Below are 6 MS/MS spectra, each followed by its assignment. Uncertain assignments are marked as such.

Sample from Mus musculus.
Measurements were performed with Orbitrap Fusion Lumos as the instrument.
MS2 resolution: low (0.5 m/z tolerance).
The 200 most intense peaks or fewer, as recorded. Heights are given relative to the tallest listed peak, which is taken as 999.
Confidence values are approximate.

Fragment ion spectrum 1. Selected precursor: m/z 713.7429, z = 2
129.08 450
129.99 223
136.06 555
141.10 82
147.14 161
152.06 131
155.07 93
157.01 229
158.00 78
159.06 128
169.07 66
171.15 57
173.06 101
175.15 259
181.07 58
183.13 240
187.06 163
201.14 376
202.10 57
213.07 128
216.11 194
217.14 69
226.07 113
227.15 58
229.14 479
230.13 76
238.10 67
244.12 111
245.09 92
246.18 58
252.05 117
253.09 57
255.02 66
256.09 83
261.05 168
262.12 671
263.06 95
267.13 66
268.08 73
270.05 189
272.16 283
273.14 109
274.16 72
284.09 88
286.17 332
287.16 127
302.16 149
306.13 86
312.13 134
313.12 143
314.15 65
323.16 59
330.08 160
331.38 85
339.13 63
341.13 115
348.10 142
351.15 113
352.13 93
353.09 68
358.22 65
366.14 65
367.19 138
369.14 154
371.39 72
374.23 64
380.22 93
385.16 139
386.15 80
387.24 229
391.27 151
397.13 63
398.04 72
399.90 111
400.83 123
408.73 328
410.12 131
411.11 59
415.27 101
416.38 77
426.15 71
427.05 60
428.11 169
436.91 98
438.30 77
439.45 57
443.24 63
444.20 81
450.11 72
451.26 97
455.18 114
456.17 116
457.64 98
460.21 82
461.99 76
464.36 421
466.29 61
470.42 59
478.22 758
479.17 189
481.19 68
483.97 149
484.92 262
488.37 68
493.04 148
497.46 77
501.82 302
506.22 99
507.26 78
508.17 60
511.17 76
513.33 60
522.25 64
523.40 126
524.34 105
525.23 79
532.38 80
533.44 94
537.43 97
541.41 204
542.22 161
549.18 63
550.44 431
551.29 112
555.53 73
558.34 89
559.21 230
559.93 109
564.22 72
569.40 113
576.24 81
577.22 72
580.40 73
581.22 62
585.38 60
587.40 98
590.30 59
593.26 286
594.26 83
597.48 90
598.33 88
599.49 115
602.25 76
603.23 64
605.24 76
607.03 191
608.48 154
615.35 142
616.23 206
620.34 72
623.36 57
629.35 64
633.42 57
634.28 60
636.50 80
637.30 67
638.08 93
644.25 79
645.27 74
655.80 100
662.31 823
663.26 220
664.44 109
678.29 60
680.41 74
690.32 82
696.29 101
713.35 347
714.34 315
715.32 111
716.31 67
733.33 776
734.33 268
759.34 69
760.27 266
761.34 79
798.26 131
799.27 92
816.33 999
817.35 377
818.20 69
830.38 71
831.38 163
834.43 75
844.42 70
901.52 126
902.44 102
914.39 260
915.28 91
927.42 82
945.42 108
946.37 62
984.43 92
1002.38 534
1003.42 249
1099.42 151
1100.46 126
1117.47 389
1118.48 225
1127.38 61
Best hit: LDGET[Phospho]AS[Phospho]DSESR
Match confidence: high
Alternative assignments: none close
Intensity explained: 25%; Organism: Mus musculus
Fragment ions:
- y1, 175.15
- a2, 201.14
- b2, 229.14
- y2-18, 244.12
- y2, 262.12
- b3-18, 268.08
- b3, 286.17
- a4, 387.24
- y3, 391.27
- b4-18, 397.13
- b4, 415.27
- y4-18, 460.21
- y4, 478.22
- y4 isotope, 479.17
- y5-17, 576.24
- y5, 593.26
- y5 isotope, 594.26
- y6-98, 662.31
- y6-98 isotope, 663.26
- y7-98, 733.33
- y7-98 isotope, 734.33
- y6, 760.27
- y6 isotope, 761.34
- y7, 831.38
- y8-98, 914.39
- y8-98 isotope, 915.28

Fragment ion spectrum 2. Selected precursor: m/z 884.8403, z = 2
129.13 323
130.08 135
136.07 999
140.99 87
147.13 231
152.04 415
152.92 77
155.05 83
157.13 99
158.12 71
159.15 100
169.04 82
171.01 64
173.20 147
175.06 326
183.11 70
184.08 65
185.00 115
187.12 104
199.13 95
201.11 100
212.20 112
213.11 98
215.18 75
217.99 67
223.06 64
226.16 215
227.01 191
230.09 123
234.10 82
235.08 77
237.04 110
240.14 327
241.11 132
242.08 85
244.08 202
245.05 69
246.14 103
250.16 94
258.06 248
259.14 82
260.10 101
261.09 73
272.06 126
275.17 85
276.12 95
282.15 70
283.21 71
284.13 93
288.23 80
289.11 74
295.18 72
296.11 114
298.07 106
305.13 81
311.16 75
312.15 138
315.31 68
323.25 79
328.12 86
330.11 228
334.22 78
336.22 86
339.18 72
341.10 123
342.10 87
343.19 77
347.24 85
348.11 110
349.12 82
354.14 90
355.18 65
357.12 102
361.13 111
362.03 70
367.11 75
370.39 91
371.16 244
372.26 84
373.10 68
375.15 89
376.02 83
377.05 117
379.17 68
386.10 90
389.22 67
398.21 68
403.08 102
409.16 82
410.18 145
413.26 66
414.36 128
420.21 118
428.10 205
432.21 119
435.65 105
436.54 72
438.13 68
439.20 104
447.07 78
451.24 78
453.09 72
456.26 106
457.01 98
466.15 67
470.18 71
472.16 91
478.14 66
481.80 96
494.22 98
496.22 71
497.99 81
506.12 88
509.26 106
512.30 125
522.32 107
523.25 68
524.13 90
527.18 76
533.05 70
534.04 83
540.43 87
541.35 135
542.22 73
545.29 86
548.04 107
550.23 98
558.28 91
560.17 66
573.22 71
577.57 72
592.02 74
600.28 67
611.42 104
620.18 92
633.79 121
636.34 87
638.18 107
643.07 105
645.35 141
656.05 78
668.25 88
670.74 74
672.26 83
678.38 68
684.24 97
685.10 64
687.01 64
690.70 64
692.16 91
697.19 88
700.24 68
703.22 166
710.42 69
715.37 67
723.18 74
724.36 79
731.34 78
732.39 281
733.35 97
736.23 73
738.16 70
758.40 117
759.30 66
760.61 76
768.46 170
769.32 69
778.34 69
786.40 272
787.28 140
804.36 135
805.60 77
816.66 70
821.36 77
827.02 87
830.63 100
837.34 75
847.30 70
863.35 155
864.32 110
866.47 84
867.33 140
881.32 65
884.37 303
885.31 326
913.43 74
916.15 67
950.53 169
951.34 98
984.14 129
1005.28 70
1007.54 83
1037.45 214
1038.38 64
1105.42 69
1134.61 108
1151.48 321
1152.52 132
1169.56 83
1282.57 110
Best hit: EQMMNSSMSSGSGS[Phospho]LR
Match confidence: low
Alternative assignments: EQMMNSSMSSGS[Phospho]GSLR (low); EQMMNSSMSS[Phospho]GSGSLR (very low)
Same sequence; the site is what is uncertain.
Organism: Mus musculus
Fragment ions (first sequence):
- y1-18, 157.13
- y1, 175.06
- a2, 230.09
- b2-18, 240.14
- b2, 258.06
- y2, 288.23
- a3, 361.13
- b3-18, 371.16
- b3, 389.22
- y4-98, 414.36
- y3-17, 438.13
- y4, 512.30
- y6-98, 558.28
- y7-98, 645.35
- b6-18, 703.22
- y8-98, 732.39
- y8-98 isotope, 733.35
- y9-98, 863.35
- y9-98 isotope, 864.32
- y10-98, 950.53
- y10-98 isotope, 951.34
- y11-98, 1037.45
- y11-98 isotope, 1038.38
- y12-98, 1151.48
- y12-98 isotope, 1152.52
- y13-98, 1282.57

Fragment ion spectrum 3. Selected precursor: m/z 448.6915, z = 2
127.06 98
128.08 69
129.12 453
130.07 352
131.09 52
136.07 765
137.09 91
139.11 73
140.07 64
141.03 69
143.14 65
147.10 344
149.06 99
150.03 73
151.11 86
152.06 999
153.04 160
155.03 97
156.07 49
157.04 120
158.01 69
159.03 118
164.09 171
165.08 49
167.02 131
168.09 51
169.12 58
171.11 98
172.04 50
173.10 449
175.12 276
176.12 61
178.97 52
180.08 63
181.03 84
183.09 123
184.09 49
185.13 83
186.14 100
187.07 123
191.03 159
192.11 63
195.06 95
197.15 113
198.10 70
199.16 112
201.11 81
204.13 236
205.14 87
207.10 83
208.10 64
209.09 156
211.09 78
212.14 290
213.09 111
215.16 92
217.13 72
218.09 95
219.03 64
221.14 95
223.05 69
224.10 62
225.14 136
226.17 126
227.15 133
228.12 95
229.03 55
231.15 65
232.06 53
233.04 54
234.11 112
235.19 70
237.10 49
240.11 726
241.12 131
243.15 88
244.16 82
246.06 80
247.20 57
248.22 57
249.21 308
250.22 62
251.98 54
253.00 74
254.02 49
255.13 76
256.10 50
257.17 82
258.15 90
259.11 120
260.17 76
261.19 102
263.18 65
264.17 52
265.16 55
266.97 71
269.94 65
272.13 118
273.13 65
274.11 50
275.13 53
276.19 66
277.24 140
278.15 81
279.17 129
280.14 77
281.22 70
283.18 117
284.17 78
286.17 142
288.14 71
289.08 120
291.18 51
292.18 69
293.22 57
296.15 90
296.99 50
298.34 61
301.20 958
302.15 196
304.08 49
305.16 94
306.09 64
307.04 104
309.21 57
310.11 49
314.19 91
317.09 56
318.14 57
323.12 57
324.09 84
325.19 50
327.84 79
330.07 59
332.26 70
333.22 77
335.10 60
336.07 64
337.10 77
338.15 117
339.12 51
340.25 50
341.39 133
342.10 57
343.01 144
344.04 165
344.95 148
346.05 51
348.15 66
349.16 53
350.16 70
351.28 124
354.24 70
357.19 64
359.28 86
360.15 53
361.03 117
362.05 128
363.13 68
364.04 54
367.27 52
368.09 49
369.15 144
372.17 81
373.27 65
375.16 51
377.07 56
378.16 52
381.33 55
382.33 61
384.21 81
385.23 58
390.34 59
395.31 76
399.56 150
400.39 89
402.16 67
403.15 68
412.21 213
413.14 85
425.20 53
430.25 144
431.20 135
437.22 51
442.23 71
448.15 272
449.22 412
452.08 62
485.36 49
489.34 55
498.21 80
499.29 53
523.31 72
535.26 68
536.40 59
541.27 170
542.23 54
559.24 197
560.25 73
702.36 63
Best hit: S[Phospho]GLEEPGK
Match confidence: high
Alternative assignments: none close
Intensity explained: 17%; Organism: Mus musculus
Fragment ions:
- b2-98, 127.06
- y1-18, 129.12
- y1, 147.10
- y2, 204.13
- b2, 225.14
- b3-98, 240.11
- y3, 301.20
- b3, 338.15
- b4-98, 369.15
- y4, 430.25
- b5-98, 498.21
- y5, 559.24
- y5 isotope, 560.25

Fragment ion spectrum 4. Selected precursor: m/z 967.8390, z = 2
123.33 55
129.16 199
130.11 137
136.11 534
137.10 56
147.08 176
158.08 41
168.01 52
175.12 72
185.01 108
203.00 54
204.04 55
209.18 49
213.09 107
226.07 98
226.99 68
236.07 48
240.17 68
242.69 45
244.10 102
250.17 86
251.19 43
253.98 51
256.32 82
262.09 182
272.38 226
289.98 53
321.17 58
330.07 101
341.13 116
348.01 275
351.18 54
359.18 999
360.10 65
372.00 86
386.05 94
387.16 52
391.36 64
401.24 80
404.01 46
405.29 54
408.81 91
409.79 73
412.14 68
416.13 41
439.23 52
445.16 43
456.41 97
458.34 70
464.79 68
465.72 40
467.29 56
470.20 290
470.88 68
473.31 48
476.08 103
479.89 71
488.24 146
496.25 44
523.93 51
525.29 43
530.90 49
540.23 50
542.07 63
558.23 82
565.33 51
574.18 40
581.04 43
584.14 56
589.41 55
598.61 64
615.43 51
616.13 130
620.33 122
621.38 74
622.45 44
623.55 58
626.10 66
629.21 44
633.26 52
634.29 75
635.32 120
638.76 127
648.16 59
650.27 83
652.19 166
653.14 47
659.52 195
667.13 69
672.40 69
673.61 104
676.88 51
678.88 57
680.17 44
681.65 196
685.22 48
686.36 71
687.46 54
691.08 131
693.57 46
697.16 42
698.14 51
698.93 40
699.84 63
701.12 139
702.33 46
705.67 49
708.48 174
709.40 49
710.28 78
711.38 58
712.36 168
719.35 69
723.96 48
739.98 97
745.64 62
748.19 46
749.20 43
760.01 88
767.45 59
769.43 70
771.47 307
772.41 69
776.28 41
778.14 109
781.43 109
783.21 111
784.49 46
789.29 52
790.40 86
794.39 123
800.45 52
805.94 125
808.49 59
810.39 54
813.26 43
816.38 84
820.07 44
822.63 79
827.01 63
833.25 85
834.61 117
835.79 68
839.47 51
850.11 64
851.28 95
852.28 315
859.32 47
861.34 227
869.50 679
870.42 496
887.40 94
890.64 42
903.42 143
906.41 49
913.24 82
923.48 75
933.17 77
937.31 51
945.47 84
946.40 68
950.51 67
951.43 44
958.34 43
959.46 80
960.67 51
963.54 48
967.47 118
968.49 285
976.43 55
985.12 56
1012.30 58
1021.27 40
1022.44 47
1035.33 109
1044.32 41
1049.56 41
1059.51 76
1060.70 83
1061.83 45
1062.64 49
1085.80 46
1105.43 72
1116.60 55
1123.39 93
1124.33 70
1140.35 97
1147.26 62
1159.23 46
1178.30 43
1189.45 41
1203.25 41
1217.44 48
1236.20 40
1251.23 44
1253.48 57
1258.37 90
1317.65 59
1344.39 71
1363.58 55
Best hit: S[Phospho]DSDS[Phospho]SHNEEAKEPDK
Match confidence: very low
Alternative assignments: S[Phospho]DSDSS[Phospho]HNEEAKEPDK (very low); S[Phospho]DS[Phospho]DSSHNEEAKEPDK (very low); SDS[Phospho]DS[Phospho]SHNEEAKEPDK (very low)
Same sequence; the site is what is uncertain.
Organism: Mus musculus
Fragment ions (first sequence):
- y1-18, 129.16
- y1, 147.08
- b2-98, 185.01
- y2-18, 244.10
- y2, 262.09
- y3-18, 341.13
- y3, 359.18
- y3 isotope, 360.10
- y4-18, 470.20
- y4, 488.24
- b5, 652.19
- b5 isotope, 653.14
- b13-98^2, 739.98
- b7-98, 778.14
- y7, 816.38
- y8, 945.47
- b9-98, 1021.27
- y9, 1059.51

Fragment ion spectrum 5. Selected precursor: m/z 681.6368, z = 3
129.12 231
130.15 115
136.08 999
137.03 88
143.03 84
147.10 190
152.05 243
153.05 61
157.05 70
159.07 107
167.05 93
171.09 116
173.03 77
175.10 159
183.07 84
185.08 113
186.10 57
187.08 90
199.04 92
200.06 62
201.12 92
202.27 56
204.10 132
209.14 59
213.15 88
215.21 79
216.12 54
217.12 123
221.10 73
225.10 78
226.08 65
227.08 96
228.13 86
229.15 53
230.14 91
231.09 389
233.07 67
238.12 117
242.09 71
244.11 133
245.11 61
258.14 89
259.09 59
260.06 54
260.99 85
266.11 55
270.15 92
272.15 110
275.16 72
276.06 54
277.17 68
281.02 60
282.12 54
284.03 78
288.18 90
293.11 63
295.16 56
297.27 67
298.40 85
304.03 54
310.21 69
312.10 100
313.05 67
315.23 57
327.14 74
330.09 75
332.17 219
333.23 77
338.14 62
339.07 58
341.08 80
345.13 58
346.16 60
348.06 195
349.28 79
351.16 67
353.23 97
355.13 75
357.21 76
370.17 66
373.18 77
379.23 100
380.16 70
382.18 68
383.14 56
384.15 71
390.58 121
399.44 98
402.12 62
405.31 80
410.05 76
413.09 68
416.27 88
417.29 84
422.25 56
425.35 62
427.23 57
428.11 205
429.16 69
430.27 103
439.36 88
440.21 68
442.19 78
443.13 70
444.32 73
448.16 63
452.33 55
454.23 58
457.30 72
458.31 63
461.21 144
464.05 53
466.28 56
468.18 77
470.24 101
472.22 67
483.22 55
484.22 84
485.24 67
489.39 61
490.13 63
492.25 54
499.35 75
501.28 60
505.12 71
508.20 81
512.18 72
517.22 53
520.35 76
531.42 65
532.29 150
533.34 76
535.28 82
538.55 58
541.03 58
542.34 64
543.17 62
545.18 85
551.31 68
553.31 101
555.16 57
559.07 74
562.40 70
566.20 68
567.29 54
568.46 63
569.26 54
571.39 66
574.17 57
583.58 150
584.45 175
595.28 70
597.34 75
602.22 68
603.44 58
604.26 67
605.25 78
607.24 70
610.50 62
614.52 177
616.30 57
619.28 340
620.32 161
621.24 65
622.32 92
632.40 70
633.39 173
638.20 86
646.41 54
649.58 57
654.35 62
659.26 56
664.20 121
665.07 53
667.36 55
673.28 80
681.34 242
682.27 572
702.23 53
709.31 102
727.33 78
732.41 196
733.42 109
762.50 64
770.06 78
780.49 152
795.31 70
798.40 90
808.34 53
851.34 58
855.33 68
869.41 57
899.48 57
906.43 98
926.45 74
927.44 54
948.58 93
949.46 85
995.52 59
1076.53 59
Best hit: S[Phospho]PADSLSSAAGASELSAEGAGK
Match confidence: low
Alternative assignments: SPADS[Phospho]LSSAAGASELSAEGAGK (very low); SPADSLS[Phospho]SAAGASELSAEGAGK (very low); SPADSLSS[Phospho]AAGASELSAEGAGK (very low)
Same sequence; the site is what is uncertain.
Organism: Mus musculus
Fragment ions (first sequence):
- y1-18, 129.12
- y1, 147.10
- b2-98, 167.05
- y2-17, 187.08
- y2, 204.10
- y5^2, 231.09
- b3-98, 238.12
- y3-17, 258.14
- y3, 275.16
- y4, 332.17
- y5, 461.21
- y6, 532.29
- b6-98, 553.31
- y7, 619.28
- y7 isotope, 620.32
- b8-98, 727.33
- y8, 732.41
- y8 isotope, 733.42
- b9-98, 798.40
- b10-98, 869.41
- b11-98, 926.45
- b11-98 isotope, 927.44
- y12, 1076.53

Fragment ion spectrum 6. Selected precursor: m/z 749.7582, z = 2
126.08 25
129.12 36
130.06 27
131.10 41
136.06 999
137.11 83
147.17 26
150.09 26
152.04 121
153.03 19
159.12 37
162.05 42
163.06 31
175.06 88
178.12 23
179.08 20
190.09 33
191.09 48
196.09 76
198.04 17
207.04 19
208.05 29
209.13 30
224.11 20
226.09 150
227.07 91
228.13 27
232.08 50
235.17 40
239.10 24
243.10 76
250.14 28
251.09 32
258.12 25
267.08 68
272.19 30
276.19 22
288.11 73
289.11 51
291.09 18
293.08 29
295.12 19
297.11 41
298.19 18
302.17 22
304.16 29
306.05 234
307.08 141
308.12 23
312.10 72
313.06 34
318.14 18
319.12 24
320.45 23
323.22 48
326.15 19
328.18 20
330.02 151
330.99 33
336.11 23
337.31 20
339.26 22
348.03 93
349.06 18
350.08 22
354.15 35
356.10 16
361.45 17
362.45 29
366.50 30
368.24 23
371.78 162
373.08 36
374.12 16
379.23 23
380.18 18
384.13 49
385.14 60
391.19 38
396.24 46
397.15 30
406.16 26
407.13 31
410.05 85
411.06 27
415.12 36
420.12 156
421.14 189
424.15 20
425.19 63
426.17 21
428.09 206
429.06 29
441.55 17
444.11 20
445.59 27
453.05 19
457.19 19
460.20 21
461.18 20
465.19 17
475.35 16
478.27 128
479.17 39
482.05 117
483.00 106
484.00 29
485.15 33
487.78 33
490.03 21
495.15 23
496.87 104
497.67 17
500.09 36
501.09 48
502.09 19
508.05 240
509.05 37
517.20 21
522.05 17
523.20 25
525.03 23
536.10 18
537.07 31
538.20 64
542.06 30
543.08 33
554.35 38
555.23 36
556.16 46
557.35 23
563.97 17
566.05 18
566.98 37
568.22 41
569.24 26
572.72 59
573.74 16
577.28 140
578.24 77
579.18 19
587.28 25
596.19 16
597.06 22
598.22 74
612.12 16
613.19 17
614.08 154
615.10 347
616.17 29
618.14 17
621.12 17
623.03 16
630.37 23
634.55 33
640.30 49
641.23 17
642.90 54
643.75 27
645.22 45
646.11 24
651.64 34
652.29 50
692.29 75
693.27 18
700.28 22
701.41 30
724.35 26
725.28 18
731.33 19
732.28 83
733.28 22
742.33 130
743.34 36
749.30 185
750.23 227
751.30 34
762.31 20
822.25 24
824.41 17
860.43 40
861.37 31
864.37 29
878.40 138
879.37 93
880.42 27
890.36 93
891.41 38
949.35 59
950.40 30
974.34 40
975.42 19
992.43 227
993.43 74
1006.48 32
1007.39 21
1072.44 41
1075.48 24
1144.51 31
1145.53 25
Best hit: no reliable match